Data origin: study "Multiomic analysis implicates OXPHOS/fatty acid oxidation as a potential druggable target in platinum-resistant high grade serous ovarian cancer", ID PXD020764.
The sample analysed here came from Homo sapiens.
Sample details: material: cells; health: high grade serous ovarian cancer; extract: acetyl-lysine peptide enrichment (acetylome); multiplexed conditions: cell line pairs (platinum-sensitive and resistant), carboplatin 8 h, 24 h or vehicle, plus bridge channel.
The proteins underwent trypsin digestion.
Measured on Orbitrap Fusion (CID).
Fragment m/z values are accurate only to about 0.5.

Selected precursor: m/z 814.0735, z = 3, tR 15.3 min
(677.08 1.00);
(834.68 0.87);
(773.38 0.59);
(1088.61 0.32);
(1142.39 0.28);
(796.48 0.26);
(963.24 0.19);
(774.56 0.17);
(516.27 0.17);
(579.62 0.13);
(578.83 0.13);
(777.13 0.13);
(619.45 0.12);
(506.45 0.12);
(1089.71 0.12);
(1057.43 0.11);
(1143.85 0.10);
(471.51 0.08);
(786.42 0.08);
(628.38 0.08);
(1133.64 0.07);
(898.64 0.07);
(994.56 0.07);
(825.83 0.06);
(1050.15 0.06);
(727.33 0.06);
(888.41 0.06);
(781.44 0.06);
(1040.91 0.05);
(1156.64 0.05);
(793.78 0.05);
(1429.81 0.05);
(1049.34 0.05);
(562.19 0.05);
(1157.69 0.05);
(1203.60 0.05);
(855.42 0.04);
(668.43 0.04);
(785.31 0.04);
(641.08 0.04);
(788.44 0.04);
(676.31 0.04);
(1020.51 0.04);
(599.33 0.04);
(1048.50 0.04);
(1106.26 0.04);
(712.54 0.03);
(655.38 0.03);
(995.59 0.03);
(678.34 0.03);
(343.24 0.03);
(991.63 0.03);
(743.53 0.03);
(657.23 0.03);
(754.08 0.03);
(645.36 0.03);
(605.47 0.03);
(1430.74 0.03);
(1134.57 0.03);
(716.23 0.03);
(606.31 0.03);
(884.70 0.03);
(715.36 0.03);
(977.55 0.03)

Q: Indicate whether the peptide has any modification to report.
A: Yes, list a TMT 6/10/11-plex tag on the N-terminus and acetylation on K19.

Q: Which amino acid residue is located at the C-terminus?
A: R = arginine.

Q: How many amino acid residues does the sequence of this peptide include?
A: A total of 20 residues.

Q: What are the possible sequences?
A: [TMT6plex]-LQQQQRPEDAEDGAEGGGK[Acetyl]R - very strong, 99%

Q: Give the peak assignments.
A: 516.27 [y5+], 645.36 [y6+], 773.38 [y8+], 888.41 [y9+], 1088.61 [y11+], 1203.60 [y12+], 1429.81 [y14+], 715.36 [y14++], 343.24 [b1+], 599.33 [b3+], 727.33 [b4+], 855.42 [b5+], 506.45 [b6++], 619.45 [b8++], 677.08 [b9++], 712.54 [b10++], 777.13 [b11++], 834.68 [b12++], 898.64 [b14++], 963.24 [b15++], 991.63 [b16++], 1048.50 [b18++], 1133.64 [b19++], 628.38 [y6-NH3+], 994.56 [b6-NH3+], 471.51 [b2+ or y14-H2O+++], 774.56 [y8+ iso1], 995.59 [b6-NH3+ iso1], 1089.71 [y11+ iso1], 1430.74 [y14+ iso1]

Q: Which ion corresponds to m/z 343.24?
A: The ion b1+ gives the peak at m/z 343.24; it corresponds to the first residue (L), charge 1+.

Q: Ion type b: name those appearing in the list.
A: b1, b3, b4, b5, b6, b8, b9, b10, b11, b12, b14, b15, b16, b18 and b19.